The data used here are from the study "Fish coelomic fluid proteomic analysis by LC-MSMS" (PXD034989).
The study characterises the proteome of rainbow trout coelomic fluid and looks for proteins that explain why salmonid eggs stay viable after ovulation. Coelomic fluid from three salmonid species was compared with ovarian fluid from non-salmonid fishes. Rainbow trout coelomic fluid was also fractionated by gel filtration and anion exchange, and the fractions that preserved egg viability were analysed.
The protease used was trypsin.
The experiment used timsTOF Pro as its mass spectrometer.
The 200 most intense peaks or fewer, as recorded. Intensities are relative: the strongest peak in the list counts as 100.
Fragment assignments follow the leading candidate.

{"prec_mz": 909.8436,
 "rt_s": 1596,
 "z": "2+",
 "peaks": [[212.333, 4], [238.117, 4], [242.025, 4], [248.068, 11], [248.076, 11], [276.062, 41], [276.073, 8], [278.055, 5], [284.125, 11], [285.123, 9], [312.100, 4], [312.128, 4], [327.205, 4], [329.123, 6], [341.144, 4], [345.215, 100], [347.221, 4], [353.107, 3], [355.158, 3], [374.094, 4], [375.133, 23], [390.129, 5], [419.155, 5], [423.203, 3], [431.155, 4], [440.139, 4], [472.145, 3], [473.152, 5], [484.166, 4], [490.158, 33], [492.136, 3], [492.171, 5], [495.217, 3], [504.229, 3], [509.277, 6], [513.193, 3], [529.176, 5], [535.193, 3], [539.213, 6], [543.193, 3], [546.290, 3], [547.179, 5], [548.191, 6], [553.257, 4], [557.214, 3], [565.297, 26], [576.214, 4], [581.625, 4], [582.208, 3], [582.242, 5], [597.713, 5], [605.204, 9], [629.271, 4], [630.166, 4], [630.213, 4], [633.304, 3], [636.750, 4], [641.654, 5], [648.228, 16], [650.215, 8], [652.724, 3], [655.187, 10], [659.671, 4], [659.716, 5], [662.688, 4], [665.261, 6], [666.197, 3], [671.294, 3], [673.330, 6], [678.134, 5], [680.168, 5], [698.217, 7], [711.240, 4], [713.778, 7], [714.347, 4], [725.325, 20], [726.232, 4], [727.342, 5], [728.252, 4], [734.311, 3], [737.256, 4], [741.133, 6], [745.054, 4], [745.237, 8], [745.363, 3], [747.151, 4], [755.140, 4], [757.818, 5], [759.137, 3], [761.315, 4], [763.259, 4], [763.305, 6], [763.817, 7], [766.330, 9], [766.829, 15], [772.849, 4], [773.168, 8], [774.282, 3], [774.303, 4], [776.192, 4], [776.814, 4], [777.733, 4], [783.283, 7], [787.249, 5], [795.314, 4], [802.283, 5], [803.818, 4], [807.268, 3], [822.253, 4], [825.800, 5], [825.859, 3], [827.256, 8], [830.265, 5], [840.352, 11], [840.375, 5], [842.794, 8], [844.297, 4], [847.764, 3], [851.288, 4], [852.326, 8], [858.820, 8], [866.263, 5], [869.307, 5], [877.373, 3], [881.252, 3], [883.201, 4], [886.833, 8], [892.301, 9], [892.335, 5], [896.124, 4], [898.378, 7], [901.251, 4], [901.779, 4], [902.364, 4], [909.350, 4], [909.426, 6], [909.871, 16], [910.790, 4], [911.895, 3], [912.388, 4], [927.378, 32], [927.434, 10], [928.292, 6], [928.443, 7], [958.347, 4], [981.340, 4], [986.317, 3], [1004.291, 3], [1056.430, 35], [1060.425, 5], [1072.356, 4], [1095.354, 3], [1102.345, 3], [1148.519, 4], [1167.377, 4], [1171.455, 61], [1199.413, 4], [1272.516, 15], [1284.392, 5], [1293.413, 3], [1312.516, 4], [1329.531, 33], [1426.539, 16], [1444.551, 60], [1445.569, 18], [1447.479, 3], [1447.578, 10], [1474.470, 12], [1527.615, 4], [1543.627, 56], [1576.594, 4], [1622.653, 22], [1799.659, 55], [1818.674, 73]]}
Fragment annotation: 345.215 y3 | 1818.674 parent | 1171.455 y10 | 1444.551 y13 | 1543.627 y14 | 276.062 b2 | 1056.430 y9 | 1329.531 y12 | 490.158 b4 | 927.378 y8 | 565.297 y5 | 375.133 b3 | 725.325 y6 | 648.228 b6 | 1426.539 y13-H2O | 1272.516 y11 | 1474.470 b13 | 248.068 a2 | 840.352 y7 | 892.301 b8 | 745.237 b7-H2O | 852.326 y15++ | 713.778 y13-H2O++ | 763.305 y14-H2O++ | 665.261 y12++ | 529.176 b5-H2O | 547.179 b5 | 630.213 b6-H2O | 636.750 y11++ | 763.259 b7 | 327.205 y3-H2O | 1312.516 y12-NH3 | 492.136 int ESDC(+57.02) | 472.145 b4-H2O | 1293.413 b12-H2O
Peptide call: DC(+57.02)VDGTDESDC(+57.02)GYPTK
How sure: 0.99
Modified residues: carbamidomethylation on C2 and carbamidomethylation on C11; Calculated monoisotopic mass: 1817.6720 Da; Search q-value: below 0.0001